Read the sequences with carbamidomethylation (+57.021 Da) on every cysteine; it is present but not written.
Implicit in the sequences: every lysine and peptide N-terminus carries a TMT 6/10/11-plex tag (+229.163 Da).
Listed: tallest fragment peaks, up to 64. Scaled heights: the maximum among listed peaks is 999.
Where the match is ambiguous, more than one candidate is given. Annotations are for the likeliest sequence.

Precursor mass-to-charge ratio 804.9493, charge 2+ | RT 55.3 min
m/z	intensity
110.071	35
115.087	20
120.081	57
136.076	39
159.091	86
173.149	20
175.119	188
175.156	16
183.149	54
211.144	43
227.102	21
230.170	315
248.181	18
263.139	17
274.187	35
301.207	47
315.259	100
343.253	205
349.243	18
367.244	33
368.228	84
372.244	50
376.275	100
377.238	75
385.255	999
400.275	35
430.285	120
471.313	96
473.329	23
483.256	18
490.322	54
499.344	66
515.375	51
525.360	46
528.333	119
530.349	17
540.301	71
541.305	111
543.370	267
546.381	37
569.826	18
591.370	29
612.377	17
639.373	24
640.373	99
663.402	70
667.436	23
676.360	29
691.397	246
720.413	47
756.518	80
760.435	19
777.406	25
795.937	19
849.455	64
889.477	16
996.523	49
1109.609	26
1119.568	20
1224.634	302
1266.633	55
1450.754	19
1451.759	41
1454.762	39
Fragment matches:
y1: 175.12
y3: 385.26
y6: 760.44
y7: 889.48
y9: 1119.57
y10: 1266.63
b1: 343.25
b2: 490.32
b3: 591.37
b4: 720.41
b5: 849.46
b6: 996.52
b7: 1109.61
b8: 1224.63
y3-H2O: 367.24
y3-NH3: 368.23
y4-NH3: 483.26
a1: 315.26
precursor-H2O++: 795.94
int PI-CO: 183.15
int PI: 211.14
immonium F: 120.08
tag ion: 230.17
Peptide: IFTEEFLDPIR
Assignment confidence: almost certain, 99%
Also possible: n/a
Molecular formula: C73[13C]4H118N15[15N]O21
Calculated mass: 1607.8762 Da
Intensity explained: 54%
Backbone bonds with an ion: 9 of 10
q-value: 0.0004
Neutral mass: 1607.884 Da
Termini: one end was not made by the enzyme

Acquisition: Biological source: Oceanidesulfovibrio marinus. Sample conditions: run type: fraction series; strain: CS1; material: cells. Peptides were produced with trypsin as the protease. Instrument used: Q Exactive Plus. Fragmentation used: HCD.